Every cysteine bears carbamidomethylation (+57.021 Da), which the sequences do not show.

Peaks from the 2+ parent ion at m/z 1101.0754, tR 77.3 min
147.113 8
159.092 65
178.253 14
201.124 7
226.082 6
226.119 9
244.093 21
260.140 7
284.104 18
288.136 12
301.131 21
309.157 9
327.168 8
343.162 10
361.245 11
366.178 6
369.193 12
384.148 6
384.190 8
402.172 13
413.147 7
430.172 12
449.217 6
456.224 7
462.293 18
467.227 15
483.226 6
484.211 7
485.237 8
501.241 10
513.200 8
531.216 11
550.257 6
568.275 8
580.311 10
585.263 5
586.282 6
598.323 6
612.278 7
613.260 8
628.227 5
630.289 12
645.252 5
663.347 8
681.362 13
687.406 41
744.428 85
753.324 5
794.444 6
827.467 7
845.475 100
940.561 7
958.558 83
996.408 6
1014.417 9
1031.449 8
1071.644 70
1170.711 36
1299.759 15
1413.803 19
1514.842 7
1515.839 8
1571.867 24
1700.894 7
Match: VTWNEGTNEVIITGPQTTIK 0.99
Molecular formula: C97H157N25O33
Matched intensity: 76%
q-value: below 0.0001
Observed mass: 2200.136 Da
Order not fixed by the main ion series: V1-T2, W3-E5, P15-Q16, T18-I19
Fragment ions:
147.113 8 y1+
159.092 65 imm. W
178.253 14 unassigned
201.124 7 b2+
226.082 6 internal NE-H2O
226.119 9 internal PQ
244.093 21 internal NE
260.140 7 internal TW-CO
284.104 18 unassigned
288.136 12 internal TW
301.131 21 internal WN
309.157 9 internal PQT-H2O
327.168 8 internal PQT
343.162 10 internal NEV
361.245 11 y3+
366.178 6 unassigned
369.193 12 b3-H2O+
384.148 6 unassigned
384.190 8 internal TGPQ
402.172 13 unassigned
413.147 7 unassigned
430.172 12 internal WNE
449.217 6 unassigned
456.224 7 unassigned
462.293 18 y4+
467.227 15 unassigned
483.226 6 unassigned
484.211 7 unassigned
485.237 8 unassigned
501.241 10 unassigned
513.200 8 unassigned
531.216 11 unassigned
550.257 6 unassigned
568.275 8 unassigned
580.311 10 unassigned
585.263 5 unassigned
586.282 6 unassigned
598.323 6 unassigned
612.278 7 b5-H2O+
613.260 8 b5-NH3+
628.227 5 unassigned
630.289 12 b5+
645.252 5 unassigned
663.347 8 unassigned
681.362 13 unassigned
687.406 41 y6+
744.428 85 y7+
753.324 5 unassigned
794.444 6 unassigned
827.467 7 y8-H2O+
845.475 100 y8+
940.561 7 unassigned
958.558 83 y9+
996.408 6 unassigned
1014.417 9 b9-NH3+
1031.449 8 b9+
1071.644 70 y10+
1170.711 36 y11+
1299.759 15 y12+
1413.803 19 y13+
1514.842 7 y14+
1515.839 8 y14+ isotope
1571.867 24 y15+
1700.894 7 unassigned

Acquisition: Source species: Moorella thermoacetica ATCC 39073. Sample conditions: strain: ATCC 39073. The peptides result from digestion with trypsin. Instrument and fragmentation method: Orbitrap Fusion Lumos, HCD.